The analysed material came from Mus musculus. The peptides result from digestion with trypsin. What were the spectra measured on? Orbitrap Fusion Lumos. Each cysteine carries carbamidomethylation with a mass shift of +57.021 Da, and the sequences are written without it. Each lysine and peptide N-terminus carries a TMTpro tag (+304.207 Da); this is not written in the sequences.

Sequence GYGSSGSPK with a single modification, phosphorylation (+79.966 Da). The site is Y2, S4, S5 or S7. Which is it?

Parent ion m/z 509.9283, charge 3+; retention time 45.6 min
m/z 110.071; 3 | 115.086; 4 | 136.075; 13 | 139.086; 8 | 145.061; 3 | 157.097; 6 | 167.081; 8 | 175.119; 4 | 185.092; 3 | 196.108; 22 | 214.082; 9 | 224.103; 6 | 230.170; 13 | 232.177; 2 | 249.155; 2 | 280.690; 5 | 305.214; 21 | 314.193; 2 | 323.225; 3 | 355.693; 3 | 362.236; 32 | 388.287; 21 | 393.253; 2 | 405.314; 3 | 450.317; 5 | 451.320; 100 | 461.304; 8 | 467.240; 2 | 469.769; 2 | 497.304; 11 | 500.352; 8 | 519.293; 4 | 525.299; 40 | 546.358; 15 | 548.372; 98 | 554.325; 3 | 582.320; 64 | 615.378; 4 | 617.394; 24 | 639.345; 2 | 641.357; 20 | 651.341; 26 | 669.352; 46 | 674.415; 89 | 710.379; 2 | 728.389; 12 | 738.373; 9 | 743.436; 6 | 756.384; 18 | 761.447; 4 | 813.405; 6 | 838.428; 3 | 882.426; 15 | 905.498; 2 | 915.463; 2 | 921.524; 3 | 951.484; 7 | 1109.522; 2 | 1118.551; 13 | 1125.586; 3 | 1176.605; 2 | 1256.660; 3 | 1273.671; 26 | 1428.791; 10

The peptide is GYGSSGS[Phospho]PK; the site is S7. What is seen for b5 at 756.384 and b6 at 813.405 fits S7 and does not fit S5. Take b4 at 669.352, b5 at 756.384 and b6 at 813.405: this evidence fits S7 and not S4. b2 at 525.299, b3 at 582.320 and b4 at 669.352 will fit S7 but will not fit Y2.

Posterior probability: 99%
Peak labels: y1 = 451.320, y2 = 548.372, y4-H3PO4 = 674.415, b3 = 582.320, b4 = 669.352, b2 = 525.299, b1 = 362.236, b4-H2O = 651.341, y3-H3PO4 = 617.394, whole tag = 305.214, a4 = 641.357, b5 = 756.384, b7-H3PO4 = 882.426, Y immonium = 136.075, a5 = 728.389, a2 = 497.304, b5-H2O = 738.373, b6 = 813.405, y5-H3PO4 = 761.447, internal GS = 145.061, a3 = 554.325, y7-H3PO4 = 905.498